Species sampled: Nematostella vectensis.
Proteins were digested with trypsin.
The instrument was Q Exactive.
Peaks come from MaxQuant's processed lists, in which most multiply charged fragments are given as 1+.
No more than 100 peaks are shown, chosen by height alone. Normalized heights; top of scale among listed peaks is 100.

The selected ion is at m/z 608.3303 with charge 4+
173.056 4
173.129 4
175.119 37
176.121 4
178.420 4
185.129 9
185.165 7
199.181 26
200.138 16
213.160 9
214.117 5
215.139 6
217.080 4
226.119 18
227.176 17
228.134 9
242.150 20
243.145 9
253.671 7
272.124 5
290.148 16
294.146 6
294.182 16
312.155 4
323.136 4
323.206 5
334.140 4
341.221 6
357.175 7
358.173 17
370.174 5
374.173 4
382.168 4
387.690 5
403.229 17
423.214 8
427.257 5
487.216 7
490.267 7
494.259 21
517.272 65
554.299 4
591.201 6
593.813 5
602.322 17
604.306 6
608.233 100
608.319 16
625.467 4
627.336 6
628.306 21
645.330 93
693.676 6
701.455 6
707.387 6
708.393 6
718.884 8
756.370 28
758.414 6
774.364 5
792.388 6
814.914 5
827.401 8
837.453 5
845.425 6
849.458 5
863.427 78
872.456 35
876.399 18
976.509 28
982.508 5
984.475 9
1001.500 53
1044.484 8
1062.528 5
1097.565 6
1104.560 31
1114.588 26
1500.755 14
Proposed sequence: KFDVNTSAIQVLIENIQNLDR [high, 99%]
Modified residues: none
Molecular formula: C106H176N30O35
Precursor error: +0.3 ppm
Intensity explained: 63%
Bond coverage: 16 of 20
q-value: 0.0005
Protein: Clathrin heavy chain (NEMVEDRAFT_v1g163153, A7RVC0)
Protein positions: 1075-1095
Neutral mass: 2429.292 Da
Order not shown by the fragments: K1-V4, T6-S7
Annotation:
m/z 175.119: y1
m/z 176.121: y1 13C
m/z 185.129: internal AI
m/z 185.165: internal VL-CO
m/z 199.181: internal LI-CO
m/z 200.138: internal QV-CO
m/z 213.160: internal VL
m/z 214.117: internal VN
m/z 227.176: internal LI
m/z 228.134: internal QV
m/z 242.150: internal IQ
m/z 290.148: y2
m/z 294.146: b5-NH3++
m/z 341.221: internal IQV
m/z 357.175: internal IEN
m/z 374.173: b3-NH3
m/z 387.690: b7-H2O++
m/z 403.229: y3
m/z 423.214: b8-H2O++
m/z 490.267: b4
m/z 517.272: y4
m/z 593.813: b11-NH3++
m/z 602.322: b11++
m/z 604.306: b5
m/z 628.306: y5-NH3
m/z 645.330: y5
m/z 758.414: y6
m/z 792.388: b7
m/z 845.425: b8-H2O
m/z 863.427: b8
m/z 872.456: y7
m/z 976.509: b9
m/z 984.475: y8-NH3
m/z 1001.500: y8
m/z 1097.565: y9-NH3
m/z 1104.560: b10
m/z 1114.588: y9